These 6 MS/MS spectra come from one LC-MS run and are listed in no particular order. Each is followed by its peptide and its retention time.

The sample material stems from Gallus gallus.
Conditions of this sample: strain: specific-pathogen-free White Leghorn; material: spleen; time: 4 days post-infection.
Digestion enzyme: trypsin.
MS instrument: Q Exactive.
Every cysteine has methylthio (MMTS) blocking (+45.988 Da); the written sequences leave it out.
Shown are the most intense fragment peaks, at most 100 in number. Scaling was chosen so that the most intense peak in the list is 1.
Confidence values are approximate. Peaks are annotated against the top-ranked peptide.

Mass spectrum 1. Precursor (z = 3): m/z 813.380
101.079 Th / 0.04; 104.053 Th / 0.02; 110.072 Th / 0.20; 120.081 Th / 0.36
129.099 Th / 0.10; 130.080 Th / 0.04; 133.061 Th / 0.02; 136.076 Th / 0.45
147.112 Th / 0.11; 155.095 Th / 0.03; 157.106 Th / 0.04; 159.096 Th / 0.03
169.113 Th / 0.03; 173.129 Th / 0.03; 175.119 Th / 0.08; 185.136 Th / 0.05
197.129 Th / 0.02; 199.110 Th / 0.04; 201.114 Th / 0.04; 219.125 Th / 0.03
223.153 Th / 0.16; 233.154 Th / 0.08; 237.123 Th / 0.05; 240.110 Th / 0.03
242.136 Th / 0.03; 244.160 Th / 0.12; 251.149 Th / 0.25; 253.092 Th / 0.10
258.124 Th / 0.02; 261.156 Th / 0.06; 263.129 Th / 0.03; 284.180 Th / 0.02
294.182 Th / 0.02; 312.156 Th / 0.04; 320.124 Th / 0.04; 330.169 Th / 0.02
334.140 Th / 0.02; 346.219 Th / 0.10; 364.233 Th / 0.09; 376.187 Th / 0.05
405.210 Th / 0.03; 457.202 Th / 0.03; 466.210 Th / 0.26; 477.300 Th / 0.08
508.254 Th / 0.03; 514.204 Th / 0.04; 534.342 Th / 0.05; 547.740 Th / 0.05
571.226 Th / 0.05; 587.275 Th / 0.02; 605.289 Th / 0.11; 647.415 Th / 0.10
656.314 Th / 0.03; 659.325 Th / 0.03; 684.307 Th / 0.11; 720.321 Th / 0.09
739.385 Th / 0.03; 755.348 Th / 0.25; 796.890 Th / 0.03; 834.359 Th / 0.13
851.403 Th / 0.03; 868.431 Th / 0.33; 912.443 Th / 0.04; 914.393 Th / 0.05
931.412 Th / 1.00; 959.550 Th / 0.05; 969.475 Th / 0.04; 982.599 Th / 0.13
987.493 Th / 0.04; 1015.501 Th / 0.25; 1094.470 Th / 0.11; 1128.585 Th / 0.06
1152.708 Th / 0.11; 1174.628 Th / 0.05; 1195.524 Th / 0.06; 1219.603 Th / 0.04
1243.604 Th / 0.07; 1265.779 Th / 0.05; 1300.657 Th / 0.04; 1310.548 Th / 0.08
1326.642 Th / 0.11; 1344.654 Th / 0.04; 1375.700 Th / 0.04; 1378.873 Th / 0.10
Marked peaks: y1 +R = 175.119, y3 +TE = 405.210, y5 +EA = 605.289, y6 +D = 720.321, y7 +N = 834.359, y8 +P = 931.412, y8^2 = 466.210, y9 +Y = 1094.470, y9^2 = 547.740, y10 +T = 1195.524, y11 +D = 1310.548, b4 = 514.204, b5 +G = 571.226, b6 +L = 684.307, b7 +A = 755.348, b8 +I = 868.431, b9 +F = 1015.501, b9^2 = 508.254, b10 +L = 1128.585, b11 +D = 1243.604, b12 +T = 1344.654, y5-18 = 587.275, y8-17 = 914.393, y8-18^2 = 457.202, b8-17 = 851.403, b12-18 = 1326.642, a6 = 656.314, int(LDT-18) = 312.156, int(LDT) = 330.169, int(FLD) = 376.187, Imm-H = 110.072, Imm-F = 120.081, Imm-Y = 136.076
Call: DNFHGLAIFLDTYPNDEATER
How sure: confident, 99%
tR = 139.4 min

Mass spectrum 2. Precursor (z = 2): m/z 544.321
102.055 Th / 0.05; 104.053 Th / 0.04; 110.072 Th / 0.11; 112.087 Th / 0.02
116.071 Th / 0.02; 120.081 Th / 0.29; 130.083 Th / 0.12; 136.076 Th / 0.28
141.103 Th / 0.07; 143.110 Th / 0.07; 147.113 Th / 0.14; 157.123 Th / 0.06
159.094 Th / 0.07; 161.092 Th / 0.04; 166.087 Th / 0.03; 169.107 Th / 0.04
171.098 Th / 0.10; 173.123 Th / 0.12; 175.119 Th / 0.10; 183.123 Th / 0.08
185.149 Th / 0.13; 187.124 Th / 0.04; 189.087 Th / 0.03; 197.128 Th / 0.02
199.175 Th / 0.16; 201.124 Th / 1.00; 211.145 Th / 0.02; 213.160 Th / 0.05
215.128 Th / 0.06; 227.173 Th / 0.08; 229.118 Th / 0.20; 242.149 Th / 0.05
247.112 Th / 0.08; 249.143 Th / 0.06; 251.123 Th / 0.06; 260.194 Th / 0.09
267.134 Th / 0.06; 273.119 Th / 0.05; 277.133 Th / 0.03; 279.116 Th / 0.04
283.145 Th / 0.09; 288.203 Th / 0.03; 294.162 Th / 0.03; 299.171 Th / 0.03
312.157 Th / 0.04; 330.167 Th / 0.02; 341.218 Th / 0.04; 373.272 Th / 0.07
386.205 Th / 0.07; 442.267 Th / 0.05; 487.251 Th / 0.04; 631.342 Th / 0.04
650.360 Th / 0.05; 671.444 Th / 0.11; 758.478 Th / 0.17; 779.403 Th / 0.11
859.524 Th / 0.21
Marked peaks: y1 +K = 147.113, y2 +L = 260.194, y6 = 671.444, y7 +S = 758.478, y8 +T = 859.524, b2 +DL = 229.118, b3 +T = 330.167, b3-18 = 312.157, a2 = 201.124, int(SAN) = 273.119, int(ANL) = 299.171, int(NLL) = 341.218, int(SANL) = 386.205
Call: DLTSANLLLK
How sure: confident, 98%
tR = 100.0 min

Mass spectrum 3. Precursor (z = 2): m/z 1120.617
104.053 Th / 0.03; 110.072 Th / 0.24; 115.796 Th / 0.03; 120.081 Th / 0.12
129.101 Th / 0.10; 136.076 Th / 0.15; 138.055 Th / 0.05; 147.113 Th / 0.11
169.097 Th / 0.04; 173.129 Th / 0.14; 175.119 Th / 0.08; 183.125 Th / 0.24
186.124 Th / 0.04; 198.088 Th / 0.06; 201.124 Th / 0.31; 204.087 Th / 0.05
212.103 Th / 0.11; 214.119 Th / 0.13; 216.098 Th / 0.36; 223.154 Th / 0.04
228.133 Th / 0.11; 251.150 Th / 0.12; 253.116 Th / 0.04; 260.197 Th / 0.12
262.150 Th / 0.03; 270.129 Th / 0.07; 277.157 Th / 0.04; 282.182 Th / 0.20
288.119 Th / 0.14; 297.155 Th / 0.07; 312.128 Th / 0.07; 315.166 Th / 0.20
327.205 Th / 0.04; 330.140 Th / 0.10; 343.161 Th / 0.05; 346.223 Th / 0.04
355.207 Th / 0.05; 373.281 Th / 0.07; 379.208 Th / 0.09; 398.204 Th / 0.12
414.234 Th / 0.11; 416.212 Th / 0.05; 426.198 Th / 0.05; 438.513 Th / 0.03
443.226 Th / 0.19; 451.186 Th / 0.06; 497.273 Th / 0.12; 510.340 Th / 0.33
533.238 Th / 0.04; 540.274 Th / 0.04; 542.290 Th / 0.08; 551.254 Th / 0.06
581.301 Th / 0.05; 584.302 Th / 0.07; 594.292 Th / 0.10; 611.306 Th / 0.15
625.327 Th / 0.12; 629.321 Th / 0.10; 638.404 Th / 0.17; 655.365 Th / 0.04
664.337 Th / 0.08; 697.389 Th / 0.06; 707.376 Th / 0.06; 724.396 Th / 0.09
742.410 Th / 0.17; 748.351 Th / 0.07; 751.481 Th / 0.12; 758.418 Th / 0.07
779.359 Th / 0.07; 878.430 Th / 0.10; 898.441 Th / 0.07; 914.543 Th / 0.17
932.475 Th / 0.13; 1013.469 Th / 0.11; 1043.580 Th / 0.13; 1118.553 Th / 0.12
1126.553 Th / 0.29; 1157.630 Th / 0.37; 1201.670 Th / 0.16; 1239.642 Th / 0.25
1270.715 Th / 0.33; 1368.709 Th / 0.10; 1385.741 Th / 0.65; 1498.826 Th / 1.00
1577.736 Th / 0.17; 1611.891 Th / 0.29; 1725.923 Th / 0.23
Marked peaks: y1 +K = 147.113, y2 +L = 260.197, y3 +I = 373.281, y4 +H = 510.340, y5 +Q = 638.404, y6 +L = 751.481, y7 +Y = 914.543, y8 +E = 1043.580, y9 +N = 1157.630, y10 +L = 1270.715, y11 +D = 1385.741, y12 +I = 1498.826, b2 +VT = 201.124, b4 +VN = 414.234, b6 +TN = 629.321, b7 +I = 742.410, y1-18 = 129.101, y11-17 = 1368.709, b3-18 = 282.182, b5-18 = 497.273, b7-18 = 724.396, a2 = 173.129, int(VN-28) = 186.124, int(NT-18) = 198.088, int(VN) = 214.119, int(NT) = 216.098, int(HI-28) = 223.154, int(NI) = 228.133, int(HI) = 251.150, int(YL) = 277.157, int(TVN-18) = 297.155, int(NTN-18) = 312.128, int(TVN) = 315.166, int(NTN) = 330.140, int(DLN) = 343.161, int(LQH) = 379.208, int(TVNT) = 416.212, int(NTNI) = 443.226, Imm-H = 110.072, Imm-Y = 136.076
Call: VTVNTNIIDLNEYLQHILK
How sure: confident, 99%
tR = 164.6 min

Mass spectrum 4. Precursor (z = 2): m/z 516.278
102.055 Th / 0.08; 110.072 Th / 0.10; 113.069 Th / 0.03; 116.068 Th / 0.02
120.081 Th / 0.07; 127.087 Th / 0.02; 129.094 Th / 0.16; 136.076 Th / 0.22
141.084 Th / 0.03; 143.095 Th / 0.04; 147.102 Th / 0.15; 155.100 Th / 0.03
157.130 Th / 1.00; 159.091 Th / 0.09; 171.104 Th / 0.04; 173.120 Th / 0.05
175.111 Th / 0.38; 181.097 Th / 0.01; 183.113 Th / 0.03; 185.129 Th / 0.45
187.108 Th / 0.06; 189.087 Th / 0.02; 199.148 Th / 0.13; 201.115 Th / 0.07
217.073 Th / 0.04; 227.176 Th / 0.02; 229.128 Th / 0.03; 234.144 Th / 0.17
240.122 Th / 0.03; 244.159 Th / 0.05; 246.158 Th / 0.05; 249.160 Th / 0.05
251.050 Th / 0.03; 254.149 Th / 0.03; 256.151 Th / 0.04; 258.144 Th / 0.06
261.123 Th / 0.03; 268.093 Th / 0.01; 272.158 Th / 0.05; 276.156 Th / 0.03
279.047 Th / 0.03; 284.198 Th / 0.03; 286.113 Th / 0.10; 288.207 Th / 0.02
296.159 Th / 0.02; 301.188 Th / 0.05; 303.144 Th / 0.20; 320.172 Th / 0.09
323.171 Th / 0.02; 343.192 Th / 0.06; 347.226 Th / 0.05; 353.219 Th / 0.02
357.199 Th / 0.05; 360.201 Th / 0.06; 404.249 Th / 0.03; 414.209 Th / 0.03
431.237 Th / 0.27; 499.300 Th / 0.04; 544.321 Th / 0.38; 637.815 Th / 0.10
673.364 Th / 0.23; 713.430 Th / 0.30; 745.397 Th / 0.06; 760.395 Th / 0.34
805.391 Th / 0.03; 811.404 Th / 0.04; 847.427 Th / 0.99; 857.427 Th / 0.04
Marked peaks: y2 +AR = 246.158, y3 +N = 360.201, y4 +A = 431.237, y5 +L = 544.321, y6 +E = 673.364, y7 +S = 760.395, y8 +S = 847.427, b2 +AL = 185.129, b3 +S = 272.158, y2-17 = 229.128, y4-17 = 414.209, b3-18 = 254.149, Imm-E = 102.055
Call: ALSSELANAR
How sure: confident, 99%
tR = 45.8 min

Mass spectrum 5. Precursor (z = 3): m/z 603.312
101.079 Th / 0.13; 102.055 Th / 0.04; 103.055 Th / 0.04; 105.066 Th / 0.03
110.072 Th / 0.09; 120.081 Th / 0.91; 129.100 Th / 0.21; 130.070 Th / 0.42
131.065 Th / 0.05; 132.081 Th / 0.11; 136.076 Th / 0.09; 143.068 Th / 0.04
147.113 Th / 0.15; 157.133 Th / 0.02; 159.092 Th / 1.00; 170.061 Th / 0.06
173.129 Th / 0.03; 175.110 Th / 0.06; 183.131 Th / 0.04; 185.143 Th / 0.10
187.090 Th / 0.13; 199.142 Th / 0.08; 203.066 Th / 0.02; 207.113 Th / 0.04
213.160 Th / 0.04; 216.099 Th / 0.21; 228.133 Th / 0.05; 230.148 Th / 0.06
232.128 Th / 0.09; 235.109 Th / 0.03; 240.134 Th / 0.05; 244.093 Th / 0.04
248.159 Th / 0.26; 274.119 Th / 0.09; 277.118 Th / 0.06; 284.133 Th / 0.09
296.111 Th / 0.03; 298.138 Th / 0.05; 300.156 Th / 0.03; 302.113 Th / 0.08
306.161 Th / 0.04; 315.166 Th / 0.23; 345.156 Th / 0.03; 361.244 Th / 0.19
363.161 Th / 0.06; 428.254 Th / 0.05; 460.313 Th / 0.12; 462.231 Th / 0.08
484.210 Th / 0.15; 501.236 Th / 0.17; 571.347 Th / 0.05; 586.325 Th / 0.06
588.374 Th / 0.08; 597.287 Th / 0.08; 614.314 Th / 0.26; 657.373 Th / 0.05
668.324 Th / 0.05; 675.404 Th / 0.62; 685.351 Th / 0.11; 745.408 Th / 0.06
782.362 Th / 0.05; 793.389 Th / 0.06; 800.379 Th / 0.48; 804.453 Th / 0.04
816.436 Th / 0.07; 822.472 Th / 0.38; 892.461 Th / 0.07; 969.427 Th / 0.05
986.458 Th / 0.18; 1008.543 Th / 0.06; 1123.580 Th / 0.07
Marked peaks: y1 +K = 147.113, y2 +T = 248.159, y3 +I = 361.244, y4 +V = 460.313, y5 +Q = 588.374, y6 +S = 675.404, y7 +F = 822.472, y8 +W = 1008.543, y9 +D = 1123.580, b5 = 614.314, b6 +A = 685.351, b7 +D = 800.379, b8 +W = 986.458, y5-17 = 571.347, y7-18 = 804.453, b2-18 = 240.134, b5-17 = 597.287, b6-17 = 668.324, b7-18 = 782.362, b8-17 = 969.427, a2 = 230.148, int(FS-28) = 207.113, int(VI) = 213.160, int(SQ) = 216.099, int(NL) = 228.133, int(FS) = 235.109, int(EN) = 244.093, int(DW-28) = 274.119, int(LAD) = 300.156, int(DW) = 302.113, int(SQV) = 315.166, int(FSQV) = 462.231, Imm-E = 102.055, Imm-F = 120.081, Imm-W = 159.092
Call: KEENLADWFSQVITK
How sure: confident, 99%
tR = 147.8 min

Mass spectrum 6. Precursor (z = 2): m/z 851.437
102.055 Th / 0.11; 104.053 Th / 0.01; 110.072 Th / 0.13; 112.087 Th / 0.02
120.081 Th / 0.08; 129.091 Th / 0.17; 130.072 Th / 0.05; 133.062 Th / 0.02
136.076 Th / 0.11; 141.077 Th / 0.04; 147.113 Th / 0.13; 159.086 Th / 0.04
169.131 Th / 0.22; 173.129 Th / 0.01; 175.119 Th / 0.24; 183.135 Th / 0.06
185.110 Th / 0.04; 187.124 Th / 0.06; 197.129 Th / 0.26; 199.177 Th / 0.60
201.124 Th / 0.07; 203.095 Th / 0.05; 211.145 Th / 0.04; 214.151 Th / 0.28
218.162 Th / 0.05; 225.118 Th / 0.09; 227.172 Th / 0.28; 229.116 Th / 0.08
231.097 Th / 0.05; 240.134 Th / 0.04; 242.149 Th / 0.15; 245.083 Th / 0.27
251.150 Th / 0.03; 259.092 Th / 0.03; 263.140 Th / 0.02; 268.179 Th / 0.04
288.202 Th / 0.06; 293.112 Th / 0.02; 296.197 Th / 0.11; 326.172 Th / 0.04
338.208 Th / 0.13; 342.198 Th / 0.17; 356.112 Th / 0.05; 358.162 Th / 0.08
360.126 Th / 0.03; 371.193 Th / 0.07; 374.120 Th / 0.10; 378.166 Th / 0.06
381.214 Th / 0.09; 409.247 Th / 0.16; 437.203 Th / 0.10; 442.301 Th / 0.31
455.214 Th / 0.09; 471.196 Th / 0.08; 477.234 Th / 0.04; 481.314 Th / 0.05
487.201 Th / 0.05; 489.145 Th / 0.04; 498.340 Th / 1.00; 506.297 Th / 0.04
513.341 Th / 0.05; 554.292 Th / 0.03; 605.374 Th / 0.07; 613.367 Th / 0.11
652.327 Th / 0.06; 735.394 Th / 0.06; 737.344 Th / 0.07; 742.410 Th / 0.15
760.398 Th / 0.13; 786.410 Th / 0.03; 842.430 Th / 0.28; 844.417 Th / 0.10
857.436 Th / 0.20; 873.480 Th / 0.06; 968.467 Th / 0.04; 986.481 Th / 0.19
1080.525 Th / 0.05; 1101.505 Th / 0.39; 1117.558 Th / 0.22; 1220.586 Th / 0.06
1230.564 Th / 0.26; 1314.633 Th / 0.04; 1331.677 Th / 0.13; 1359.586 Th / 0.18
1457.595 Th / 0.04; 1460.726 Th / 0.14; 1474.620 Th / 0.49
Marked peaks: y1 +K = 147.113, y3 +YA = 381.214, y6 +HLE = 760.398, y7 +L = 873.480, y9 +DE = 1117.558, y11 +TI = 1331.677, y12 +E = 1460.726, b2 +QL = 242.149, b3 +E = 371.193, y2-17 = 201.124, b4-17 = 455.214, b11-18^2 = 652.327, precursor-18^2 = 842.430, Imm-E = 102.055, Imm-H = 110.072, Imm-Y = 136.076
Call: QLETIDELHLEYAK
How sure: confident, 99%
Probable second peptide in the scan: LLDEEDEDEDPLLR [z=2] - y1 = 175.119, y2 = 288.202, y4 = 498.340, y5 = 613.367, y6 = 742.410, y7 = 857.436, y8 = 986.481, y9 = 1101.505, y11 = 1359.586, y12 = 1474.620
tR = 96.8 min